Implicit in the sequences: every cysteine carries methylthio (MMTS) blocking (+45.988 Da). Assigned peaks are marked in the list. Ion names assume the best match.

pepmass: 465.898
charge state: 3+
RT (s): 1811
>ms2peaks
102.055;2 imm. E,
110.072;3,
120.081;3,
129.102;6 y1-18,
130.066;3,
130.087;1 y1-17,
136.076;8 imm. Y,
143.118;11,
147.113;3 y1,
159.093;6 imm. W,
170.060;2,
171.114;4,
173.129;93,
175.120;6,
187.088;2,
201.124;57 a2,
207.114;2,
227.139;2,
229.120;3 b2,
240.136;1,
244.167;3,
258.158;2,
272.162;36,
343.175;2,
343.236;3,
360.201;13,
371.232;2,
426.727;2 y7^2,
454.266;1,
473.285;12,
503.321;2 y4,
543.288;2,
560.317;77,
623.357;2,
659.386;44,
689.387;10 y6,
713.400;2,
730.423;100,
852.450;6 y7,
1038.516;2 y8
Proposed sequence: VEEWYGEDLKK
P(correct): 99%
Close rivals: none found
Modifications: none | Molecular formula: C64H94N14O21 | Monoisotopic mass: 1394.6718 Da | Intensity explained: 20% | Bond coverage: 6 of 10 | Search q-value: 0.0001 | Protein's organism: Saccharomyces cerevisiae | Measured neutral mass: 1394.672 Da | Order not fixed by the main ion series: V1-E2, G6-E7, D8-K10

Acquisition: The sample was obtained from Saccharomyces cerevisiae. Experimental condition: material: mitochondria; method: Orbitrap Exploris 480, DDA positive mode. The proteins underwent trypsin digestion.